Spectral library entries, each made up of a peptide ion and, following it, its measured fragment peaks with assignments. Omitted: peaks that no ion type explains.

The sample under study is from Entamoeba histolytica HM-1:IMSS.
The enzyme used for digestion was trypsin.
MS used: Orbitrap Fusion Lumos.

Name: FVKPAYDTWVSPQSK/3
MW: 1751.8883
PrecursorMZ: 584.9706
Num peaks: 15
159.09 999 W immonium
219.15 216 a(2)
234.15 104 y(2)
247.14 59 b(2)
284.16 106 int. VSP
313.15 64 int. SPQ
332.16 60 int. PAY
447.19 108 int. PAYD
459.26 451 y(4)
546.29 624 y(5)
645.36 404 y(6)
821.42 84 b(7)
831.44 107 y(7)
904.45 86 b(8)-H2O
922.47 160 b(8)
Reliability: 99%

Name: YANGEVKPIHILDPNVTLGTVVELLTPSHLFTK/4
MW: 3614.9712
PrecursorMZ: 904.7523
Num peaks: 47
248.16 94 y(2)
311.17 115 int. PNV
342.20 59 int. ILD
349.15 56 b(3)
395.23 79 y(3)
415.23 102 y(7)(2+)
435.24 71 int. PSHL
508.32 64 y(4)
535.21 57 b(5)
555.29 191 b(10)(2+)
582.30 78 int. PSHLF
611.83 95 b(11)(2+)
621.33 72 b(17)(3+)
634.28 66 b(6)
645.37 105 y(5)
683.35 92 int. PSHLFT
689.40 63 int. PIHILD
711.72 68 b(20)(3+)
725.89 254 b(13)(2+)
732.40 64 y(6)
829.46 999 y(7)
831.44 243 b(15)(2+)
880.97 287 b(16)(2+)
912.49 66 y(8)-H2O
922.49 282 b(17)-H2O(2+)
930.50 719 y(8)
979.03 82 b(18)-H2O(2+)
988.04 83 b(18)(2+)
988.54 127 b(18)(2+) iso1
1016.54 149 b(19)(2+)
1025.58 56 y(9)-H2O
1043.59 480 y(9)
1058.06 407 b(20)-H2O(2+)
1067.07 167 b(20)(2+)
1107.60 119 b(21)-H2O(2+)
1109.58 92 b(10)
1116.60 111 b(21)(2+)
1156.67 274 y(10)
1230.66 100 b(23)(2+)
1267.71 55 y(11)-H2O
1285.72 297 y(11)
1335.74 57 b(12)
1384.78 257 y(12)
1450.77 257 b(13)
1483.84 55 y(13)
1641.93 76 y(15)
1642.93 86 y(15) iso1
Reliability: 99%

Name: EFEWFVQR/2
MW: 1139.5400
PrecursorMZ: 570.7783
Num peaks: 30
120.08 650 F immonium
158.09 29 y(1)-NH3
159.09 793 W immonium
175.12 342 y(1)
228.13 46 int. VQ
249.12 743 a(2)
259.11 225 b(2)-H2O
277.12 187 b(2)
286.15 142 y(2)-NH3
288.13 39 int. EW-CO
298.12 73 int. EW-H2O
303.18 300 y(2)
306.16 39 int. WF-CO
316.13 63 int. EW
334.16 47 int. WF
359.69 88 y(5)-NH3(2+)
385.22 61 y(3)-NH3
388.15 69 b(3)-H2O
402.25 490 y(3)
406.16 69 b(3)
445.19 37 int. FEW-H2O
463.20 30 int. FEW
532.29 62 y(4)-NH3
549.31 999 y(4)
574.23 97 b(4)-H2O
718.36 39 y(5)-NH3
735.39 936 y(5)
846.42 116 y(6)-H2O
864.43 628 y(6)
1011.50 49 y(7)
Reliability: 99%

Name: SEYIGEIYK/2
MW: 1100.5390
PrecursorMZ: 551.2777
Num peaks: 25
129.10 284 y(1)-H2O
130.09 107 y(1)-NH3
136.08 999 Y immonium
143.12 28 int. IG-CO
147.11 216 y(1)
171.11 33 int. IG
187.07 44 int. GE
189.09 744 a(2)
215.14 199 int. EI-CO
217.08 599 b(2)
243.13 26 int. EI
249.16 235 int. YI-CO
265.12 85 int. EY-CO
277.15 91 int. YI
292.17 49 y(2)-H2O
293.11 35 int. EY
300.16 209 int. IGE
310.18 287 y(2)
380.15 123 b(3)
413.24 28 int. IGEI
423.26 120 y(3)
463.22 192 int. EYIG
609.32 563 y(5)
722.41 313 y(6)
885.47 428 y(7)
Reliability: 99%

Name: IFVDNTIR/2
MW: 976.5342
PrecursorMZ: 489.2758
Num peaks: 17
120.08 700 F immonium
175.12 128 y(1)
187.14 26 int. TI-CO
197.13 38 int. TI-H2O
215.14 25 int. TI
219.15 93 int. FV-CO
233.16 577 a(2)
247.14 24 int. FV
261.16 227 b(2)
389.25 24 y(3)
486.27 25 y(4)-NH3
503.29 299 y(4)
601.29 30 y(5)-NH3
618.32 429 y(5)
700.36 23 y(6)-NH3
717.39 999 y(6)
864.46 496 y(7)
Reliability: 99%